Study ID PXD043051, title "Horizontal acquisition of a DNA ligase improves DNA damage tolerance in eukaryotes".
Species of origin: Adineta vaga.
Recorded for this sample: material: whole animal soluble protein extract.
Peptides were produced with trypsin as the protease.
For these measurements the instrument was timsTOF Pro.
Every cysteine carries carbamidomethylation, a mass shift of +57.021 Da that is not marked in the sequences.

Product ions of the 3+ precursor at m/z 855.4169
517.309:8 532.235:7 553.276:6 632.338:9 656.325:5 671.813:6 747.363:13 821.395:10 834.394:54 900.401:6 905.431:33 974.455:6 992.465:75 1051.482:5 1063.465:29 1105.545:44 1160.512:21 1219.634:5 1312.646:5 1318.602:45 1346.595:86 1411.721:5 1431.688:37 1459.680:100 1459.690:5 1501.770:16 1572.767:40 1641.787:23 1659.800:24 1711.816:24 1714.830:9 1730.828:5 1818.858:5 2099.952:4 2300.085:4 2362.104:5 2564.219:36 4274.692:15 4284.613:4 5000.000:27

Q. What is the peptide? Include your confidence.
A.
* TTFFHHEYPWIISASDDQTIR	0.99

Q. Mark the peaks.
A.
517.309,y(4)
532.235,b(8)(2+)
553.276,y(10)(2+)
632.338,y(5)
747.363,y(6)
821.395,b(13)-H2O(2+)
834.394,y(7)
900.401,b(7)
905.431,y(8)
974.455,y(9)-H2O
992.465,y(9)
1063.465,b(8)
1105.545,y(10)
1160.512,b(9)
1318.602,a(10)
1346.595,b(10)
1431.688,a(11)
1459.680,b(11)
1501.770,y(13)
1572.767,b(12)
1641.787,b(13)-H2O
1659.800,b(13)
1730.828,b(14)
2362.104,y(19)
2564.219,precursor

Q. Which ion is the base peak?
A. What appears at m/z 1459.680 is b(11), namely the first 11 residues (TTFFHHEYPWI), charge 1+.

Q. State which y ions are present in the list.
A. y4, y5, y6, y7, y8, y9, y10, y13 and y19.

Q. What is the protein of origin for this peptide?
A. Coatomer subunit alpha (XAT740_LOCUS15964, A0A814KRY4, Adineta ricciae), residues 98 to 118; number of other genes with the same peptide: 8.

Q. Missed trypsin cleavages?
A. None present.